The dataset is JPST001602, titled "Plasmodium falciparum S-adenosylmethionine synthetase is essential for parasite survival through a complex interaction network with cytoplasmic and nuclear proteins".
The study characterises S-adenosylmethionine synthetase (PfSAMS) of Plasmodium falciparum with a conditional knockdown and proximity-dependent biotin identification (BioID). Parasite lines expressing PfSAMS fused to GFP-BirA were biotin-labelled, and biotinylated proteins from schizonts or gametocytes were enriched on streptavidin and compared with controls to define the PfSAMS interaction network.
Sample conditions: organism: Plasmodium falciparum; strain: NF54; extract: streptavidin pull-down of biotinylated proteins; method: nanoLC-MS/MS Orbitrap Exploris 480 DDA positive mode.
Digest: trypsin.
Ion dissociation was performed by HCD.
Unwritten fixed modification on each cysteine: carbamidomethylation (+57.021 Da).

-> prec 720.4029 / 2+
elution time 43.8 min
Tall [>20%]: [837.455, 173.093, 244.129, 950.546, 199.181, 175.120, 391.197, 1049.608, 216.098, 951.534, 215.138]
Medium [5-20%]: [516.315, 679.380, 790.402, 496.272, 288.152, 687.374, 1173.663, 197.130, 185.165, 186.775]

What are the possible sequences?
1. TAAFVLPMLSYVK: 0.99

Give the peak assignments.
173.09: b2, 244.13: b3, 391.20: b4, 496.27: y4, 837.46: y7, 950.55: y8, 1049.61: y9